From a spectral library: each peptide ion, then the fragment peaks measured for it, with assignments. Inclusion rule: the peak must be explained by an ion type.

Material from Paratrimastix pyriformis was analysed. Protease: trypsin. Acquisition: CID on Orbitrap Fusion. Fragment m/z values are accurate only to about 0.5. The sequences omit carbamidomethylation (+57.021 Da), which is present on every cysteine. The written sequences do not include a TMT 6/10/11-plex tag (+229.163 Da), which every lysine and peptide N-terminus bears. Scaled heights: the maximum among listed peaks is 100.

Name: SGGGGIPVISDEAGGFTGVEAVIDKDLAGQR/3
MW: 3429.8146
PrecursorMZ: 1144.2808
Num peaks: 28
431.18 15 y4
488.30 14 b4
544.29 65 y5
545.28 70 b5
546.47 11 b5 isotope
630.34 52 a6
658.35 100 b6
659.34 40 y6
660.27 11 y6 isotope
708.12 16 y11++
850.52 15 y14++
854.55 31 b8
855.42 19 b8 isotope
967.57 31 b9
974.35 13 y16++
1016.63 27 y7
1054.60 14 b10
1067.51 21 y19++
1131.54 26 y8 or y20++
1169.76 43 b11
1170.75 24 b11 isotope
1233.00 20 y22++
1298.82 15 b12
1299.76 13 b12 isotope
1369.82 13 b13
1414.92 14 y11
1444.72 52 b26++
1629.29 14 b30++
Confidence in the match: very high

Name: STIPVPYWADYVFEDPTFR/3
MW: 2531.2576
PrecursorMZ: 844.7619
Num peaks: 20
503.32 9 a3
520.34 53 y4
521.40 9 y4 isotope
531.32 52 b3
532.41 14 b3 isotope
587.57 21 y9++ or b8++
622.81 22 b9++
635.25 71 y5
636.38 16 y5 isotope
727.45 59 b5
728.49 27 b5 isotope
762.39 66 b11++
811.68 100 b12++
824.56 10 b6
911.43 66 y7
912.55 36 y7 isotope
949.47 19 b14++
987.46 8 b7
1007.25 7 b15++
1173.55 12 y9 or b8
Confidence in the match: very high

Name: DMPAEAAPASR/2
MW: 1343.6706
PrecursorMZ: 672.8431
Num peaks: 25
345.20 56 b1
413.30 14 y4-NH3
430.32 14 y4
448.30 25 a2
458.26 3 b2-H2O
476.25 44 b2
477.20 4 b2 isotope
501.32 9 y5
572.28 53 y6
616.45 2 a4
644.29 7 b4
663.90 40 p-H2O++
701.32 5 y7
772.32 5 y8
773.35 38 b5
844.38 31 b6
869.56 100 y9
887.51 4 a7
915.61 63 b7
982.56 2 y10-H2O
1000.64 47 y10
1083.62 6 b9
1152.62 3 b10-H2O
1170.61 10 b10
1171.52 2 b10 isotope
Confidence in the match: very high